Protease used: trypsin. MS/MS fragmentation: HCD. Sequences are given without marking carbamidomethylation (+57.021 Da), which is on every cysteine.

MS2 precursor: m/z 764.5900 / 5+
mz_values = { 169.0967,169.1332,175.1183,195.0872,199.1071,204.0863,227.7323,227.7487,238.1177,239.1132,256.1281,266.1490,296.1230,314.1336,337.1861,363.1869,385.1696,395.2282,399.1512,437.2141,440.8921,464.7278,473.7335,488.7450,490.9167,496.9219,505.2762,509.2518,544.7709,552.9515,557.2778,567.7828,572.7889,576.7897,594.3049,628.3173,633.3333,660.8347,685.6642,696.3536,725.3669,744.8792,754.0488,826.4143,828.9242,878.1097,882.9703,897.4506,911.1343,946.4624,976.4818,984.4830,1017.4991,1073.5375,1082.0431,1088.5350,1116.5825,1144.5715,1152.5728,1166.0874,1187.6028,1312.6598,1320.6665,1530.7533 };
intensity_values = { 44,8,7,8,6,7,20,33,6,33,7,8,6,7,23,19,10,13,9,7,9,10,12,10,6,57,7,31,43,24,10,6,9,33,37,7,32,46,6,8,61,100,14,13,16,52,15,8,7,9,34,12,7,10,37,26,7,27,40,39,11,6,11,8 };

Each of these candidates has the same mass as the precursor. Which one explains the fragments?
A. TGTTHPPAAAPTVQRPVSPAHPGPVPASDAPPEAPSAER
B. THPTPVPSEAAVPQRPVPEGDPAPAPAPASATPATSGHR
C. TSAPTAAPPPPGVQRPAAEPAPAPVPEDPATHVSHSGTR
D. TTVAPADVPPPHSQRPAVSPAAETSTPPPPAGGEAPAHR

The answer is B. A count of matched b and y ions gives 1 for A, 36 for B, 2 for C and 1 for D.

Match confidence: 0.99
Peaks accounted for: [(169.0967, "internal-PA"), (175.1183, "y1"), (195.0872, "internal-GH"), (199.1071, "internal-PT"), (238.1177, "internal-PAS-H2O"), (239.1132, "b2"), (256.1281, "internal-PAS"), (266.1490, "internal-PAP"), (296.1230, "internal-PSE-H2O"), (314.1336, "internal-PSE"), (337.1861, "internal-PAPA"), (363.1869, "y7²⁺"), (385.1696, "internal-PSEA"), (395.2282, "internal-PTPV"), (399.1512, "internal-PEGD"), (437.2141, "b4"), (440.8921, "y14³⁺"), (464.7278, "b9-H2O²⁺"), (473.7335, "b9²⁺"), (496.9219, "y16³⁺"), (505.2762, "internal-PAPAPA"), (509.2518, "b10²⁺"), (544.7709, "b11²⁺"), (552.9515, "y18³⁺"), (557.2778, "y5"), (567.7828, "y12-H2O²⁺"), (576.7897, "y12²⁺"), (594.3049, "b12²⁺"), (628.3173, "y6"), (633.3333, "b6"), (660.8347, "y14²⁺"), (685.6642, "y22³⁺"), (696.3536, "y15²⁺"), (725.3669, "y7"), (744.8792, "y16²⁺"), (754.0488, "b22³⁺"), (826.4143, "y8"), (828.9242, "y18²⁺"), (878.1097, "y27³⁺"), (882.9703, "b17²⁺"), (897.4506, "y9"), (911.1343, "y28³⁺"), (946.4624, "b9"), (984.4830, "y10"), (1017.4991, "b10"), (1073.5375, "b21-NH3²⁺"), (1082.0431, "b21²⁺"), (1088.5350, "b11"), (1152.5728, "y12"), (1166.0874, "b23²⁺"), (1187.6028, "b12"), (1320.6665, "y14")]